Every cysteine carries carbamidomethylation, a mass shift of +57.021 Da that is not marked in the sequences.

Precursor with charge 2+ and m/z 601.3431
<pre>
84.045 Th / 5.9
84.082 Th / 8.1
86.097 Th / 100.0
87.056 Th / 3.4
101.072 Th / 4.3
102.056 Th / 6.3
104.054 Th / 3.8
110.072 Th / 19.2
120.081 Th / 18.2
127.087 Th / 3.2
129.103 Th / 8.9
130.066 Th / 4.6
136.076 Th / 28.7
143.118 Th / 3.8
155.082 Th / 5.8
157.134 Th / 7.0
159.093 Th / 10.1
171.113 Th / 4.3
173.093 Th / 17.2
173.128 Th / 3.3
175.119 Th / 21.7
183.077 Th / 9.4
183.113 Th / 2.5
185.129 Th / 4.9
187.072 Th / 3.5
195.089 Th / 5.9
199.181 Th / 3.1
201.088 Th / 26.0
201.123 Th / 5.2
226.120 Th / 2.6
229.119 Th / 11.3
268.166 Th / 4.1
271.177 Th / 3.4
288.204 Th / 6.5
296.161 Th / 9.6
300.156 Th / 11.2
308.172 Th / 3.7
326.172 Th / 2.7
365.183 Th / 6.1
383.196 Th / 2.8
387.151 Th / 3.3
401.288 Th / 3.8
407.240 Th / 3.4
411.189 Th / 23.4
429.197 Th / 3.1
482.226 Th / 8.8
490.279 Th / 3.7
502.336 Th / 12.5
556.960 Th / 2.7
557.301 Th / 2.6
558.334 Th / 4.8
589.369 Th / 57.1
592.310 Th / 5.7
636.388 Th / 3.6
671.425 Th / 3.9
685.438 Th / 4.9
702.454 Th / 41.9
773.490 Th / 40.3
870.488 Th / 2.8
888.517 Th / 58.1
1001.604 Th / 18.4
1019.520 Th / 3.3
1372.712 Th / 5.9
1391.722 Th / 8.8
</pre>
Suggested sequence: EALDALSTILR
Certainty: 99%
Not ruled out: none
Modified residues: none
Calculated monoisotopic mass: 1200.6714 Da
Mass error: +0.2 ppm
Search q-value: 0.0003
From protein: N-succinylarginine dihydrolase (astB, A0A7H8UHT1)
Organism: Enterobacter cloacae
Order not fixed by the main ion series: E1-A2
Fragment annotation: 175.119 -> y1 | 288.204 -> y2 | 401.288 -> y3 | 502.336 -> y4 | 589.369 -> y5 | 702.454 -> y6 | 773.490 -> y7 | 888.517 -> y8 | 1001.604 -> y9 | 201.088 -> b2 | 429.197 -> b4 | 271.177 -> y2-NH3 | 183.077 -> b2-H2O | 296.161 -> b3-H2O | 411.189 -> b4-H2O | 482.226 -> b5-H2O | 102.056 -> a1 | 173.093 -> a2 | 157.134 -> internal-AL-CO | 173.128 -> internal-LS-CO | 183.113 -> internal-LS-H2O | 185.129 -> internal-AL | 187.072 -> internal-DA | 201.123 -> internal-LS | 229.119 -> internal-LD | 300.156 -> internal-ALD | 84.045 -> immonium E-H2O | 86.097 -> immonium L/I

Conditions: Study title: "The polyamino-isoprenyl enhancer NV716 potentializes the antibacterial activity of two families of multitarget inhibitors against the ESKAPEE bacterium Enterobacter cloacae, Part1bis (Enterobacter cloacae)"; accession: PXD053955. The sample originates from Enterobacter cloacae. The sample: strain: ATCC 23355; material: cell lysate; extract: streptavidin enrichment of click-labelled proteins. For digestion, trypsin was used. Spectrometer: Q Exactive Plus. The peak lists were processed by MaxQuant, which moves fragments of known charge to their 1+ m/z.